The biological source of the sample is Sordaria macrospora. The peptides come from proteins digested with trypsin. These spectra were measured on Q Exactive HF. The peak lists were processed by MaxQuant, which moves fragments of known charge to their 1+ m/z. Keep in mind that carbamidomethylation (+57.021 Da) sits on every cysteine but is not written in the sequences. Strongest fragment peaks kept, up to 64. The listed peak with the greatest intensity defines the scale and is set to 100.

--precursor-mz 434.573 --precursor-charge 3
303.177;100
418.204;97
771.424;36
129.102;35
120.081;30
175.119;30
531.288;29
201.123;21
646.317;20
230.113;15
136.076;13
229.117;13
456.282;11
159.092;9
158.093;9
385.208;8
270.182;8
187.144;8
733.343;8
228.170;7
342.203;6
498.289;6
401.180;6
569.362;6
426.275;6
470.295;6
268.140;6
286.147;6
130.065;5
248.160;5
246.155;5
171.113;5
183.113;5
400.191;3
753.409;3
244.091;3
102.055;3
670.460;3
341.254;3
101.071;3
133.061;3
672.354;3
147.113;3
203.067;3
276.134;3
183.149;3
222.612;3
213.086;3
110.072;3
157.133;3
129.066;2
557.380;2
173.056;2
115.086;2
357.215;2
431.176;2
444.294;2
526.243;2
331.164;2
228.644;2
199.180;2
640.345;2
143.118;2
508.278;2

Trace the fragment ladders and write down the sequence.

Precursor: m/z 434.573; charge: 3+; neutral mass: 1300.697 Da.

We read the y series from the C-terminus, starting from water plus a proton (19.018):
y1 175.119: +156.101 = R
y2 246.155: +71.036 = A
y3 303.177: +57.022 = G
y4 418.204: +115.027 = D
y5 531.288: +113.084 = L/I
y6 646.317: +115.029 = D
y7 733.343: +87.026 = S
From the final y ion to the full peptide (MH+): 568.36 = an open gap

b series, N-terminal residue first, counted from a proton (1.007):
b2 228.170: +227.163 = a gap that could be K + V
b3 341.254: +113.084 = L/I
b4 456.282: +115.028 = D
b5 569.362: +113.080 = L/I
b7 771.424: +202.062 = a gap that could be A + M, or D + S

These singly charged ions give only part of the sequence: [gap 227.163]LDLSDLDGAR. L is written for L/I.

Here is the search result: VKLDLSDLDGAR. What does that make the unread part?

227.163: VK, 227.163 by calculation
Its calculated mass is 1300.699 Da, and the precursor gives 1300.697.

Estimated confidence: high
Explained peaks: 101.07 [internal-GA-CO]; 129.07 [internal-GA]; 158.09 [y1-NH3]; 173.06 [internal-DG]; 175.12 [y1]; 183.11 [internal-LS-H2O]; 201.12 [internal-LS]; 203.07 [internal-SD]; 228.17 [b2]; 228.64 [b4 2+]; 229.12 [internal-LD]; 244.09 [internal-DGA]; 246.16 [y2]; 286.15 [y3-NH3]; 303.18 [y3]; 341.25 [b3]; 342.20 [internal-LDL]; 357.22 [internal-KLD]; 400.19 [y4-H2O]; 401.18 [y4-NH3]; 418.20 [y4]; 431.18 [internal-DLSD]; 456.28 [b4]; 470.30 [internal-KLDL]; 531.29 [y5]; 569.36 [b5]; 646.32 [y6]; 733.34 [y7]; 753.41 [b7-H2O]; 771.42 [b7]